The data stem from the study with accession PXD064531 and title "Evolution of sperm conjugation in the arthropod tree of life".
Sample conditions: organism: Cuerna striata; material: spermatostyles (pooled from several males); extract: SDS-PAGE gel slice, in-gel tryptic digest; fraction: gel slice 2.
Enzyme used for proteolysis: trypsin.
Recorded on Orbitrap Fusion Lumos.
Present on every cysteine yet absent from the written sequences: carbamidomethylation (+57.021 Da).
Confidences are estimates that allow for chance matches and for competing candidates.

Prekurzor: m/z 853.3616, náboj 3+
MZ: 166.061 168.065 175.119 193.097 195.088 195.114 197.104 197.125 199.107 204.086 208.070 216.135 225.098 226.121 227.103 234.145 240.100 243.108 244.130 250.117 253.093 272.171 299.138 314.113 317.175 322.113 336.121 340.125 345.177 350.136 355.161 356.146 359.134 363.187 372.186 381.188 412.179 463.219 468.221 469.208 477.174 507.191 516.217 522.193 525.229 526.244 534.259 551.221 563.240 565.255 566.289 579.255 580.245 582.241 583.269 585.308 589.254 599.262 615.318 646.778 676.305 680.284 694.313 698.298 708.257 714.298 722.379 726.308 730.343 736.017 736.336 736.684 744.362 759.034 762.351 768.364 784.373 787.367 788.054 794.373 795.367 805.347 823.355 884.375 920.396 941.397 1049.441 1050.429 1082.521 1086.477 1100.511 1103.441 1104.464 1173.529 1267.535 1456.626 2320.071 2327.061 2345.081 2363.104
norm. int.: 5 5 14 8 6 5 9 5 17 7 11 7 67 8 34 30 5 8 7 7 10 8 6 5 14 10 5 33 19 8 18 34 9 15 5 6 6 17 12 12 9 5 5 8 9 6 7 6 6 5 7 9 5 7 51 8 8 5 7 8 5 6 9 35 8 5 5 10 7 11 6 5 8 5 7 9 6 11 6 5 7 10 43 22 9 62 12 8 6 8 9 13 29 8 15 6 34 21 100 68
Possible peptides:
  SHDKPEEPEQNYYGWDGYESK 0.99
Mods: none
Elemental formula: C113H152N28O41
Error: -1.6 ppm
What each peak is: y2 234.145 | y3 363.187 | y4 526.244 | y5 583.269 | y6 698.298 | y7 884.375 | y8 941.397 | y9 1104.464 | y10 1267.535 | b2 225.098 | b3 340.125 | b4 468.221 | b6 694.313 | b7 823.355 | b7^2 412.179 | b8 920.396 | b9 1049.441 | b9^2 525.229 | b10^2 589.254 | y2-H2O 216.135 | y3-H2O 345.177 | y5-H2O 565.255 | y6-H2O 680.284 | b3-H2O 322.113 | b6-H2O 676.305 | b7-H2O 805.347 | b9-H2O^2 516.217 | b10-H2O^2 580.245 | a2 197.104 | int PE-CO 199.107 | int PE 227.103 | int QN 243.108 | int DK 244.130 | int HD 253.093 | int DGY 336.121 | int GYE 350.136 | int PEQ 355.161 | int PEE 356.146 | int GWD 359.134 | int HDK 381.188 | int YGWD 522.193 | int PEEPE 582.241